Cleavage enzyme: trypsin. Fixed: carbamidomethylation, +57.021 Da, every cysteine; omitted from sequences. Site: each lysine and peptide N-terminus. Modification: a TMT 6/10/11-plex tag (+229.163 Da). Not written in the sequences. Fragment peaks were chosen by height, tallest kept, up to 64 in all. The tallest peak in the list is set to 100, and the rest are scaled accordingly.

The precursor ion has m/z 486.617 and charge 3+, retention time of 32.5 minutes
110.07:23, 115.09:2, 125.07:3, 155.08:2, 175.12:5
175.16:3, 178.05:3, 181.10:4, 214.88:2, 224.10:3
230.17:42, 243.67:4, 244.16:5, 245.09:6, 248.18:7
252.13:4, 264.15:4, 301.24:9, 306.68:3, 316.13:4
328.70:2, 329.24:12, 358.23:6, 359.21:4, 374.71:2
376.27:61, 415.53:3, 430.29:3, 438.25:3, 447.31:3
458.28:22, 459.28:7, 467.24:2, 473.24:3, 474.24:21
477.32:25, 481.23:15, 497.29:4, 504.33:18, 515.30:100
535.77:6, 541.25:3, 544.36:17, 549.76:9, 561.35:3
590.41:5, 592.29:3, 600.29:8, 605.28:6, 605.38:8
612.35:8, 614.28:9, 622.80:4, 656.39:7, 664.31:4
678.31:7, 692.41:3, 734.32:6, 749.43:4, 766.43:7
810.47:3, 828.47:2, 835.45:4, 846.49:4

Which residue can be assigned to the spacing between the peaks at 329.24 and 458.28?
Taking the difference yields 129.04, in agreement with glutamate (E), residue mass 129.04.

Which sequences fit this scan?
VEGPPGSTQK
How sure: 0.99

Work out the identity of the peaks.
515.30 = b3+, 376.27 = y1+, 230.17 = whole tag, 458.28 = b2+, 504.33 = y2+, 329.24 = b1+, 301.24 = a1+, 605.38 = y3+, 612.35 = b4+, 766.43 = b6+, 244.16 = y2-NH3++, 846.49 = y6+, 497.29 = b3-H2O+, 749.43 = y5+, 835.45 = b7-H2O+, 252.13 = internal GPP, 430.29 = a2+, 692.41 = y4+, 828.47 = y6-H2O+, 155.08 = internal GP

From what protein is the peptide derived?
Tyrosine-protein kinase ZAP-70 (ZAP70, P43403), residues 604 to 613.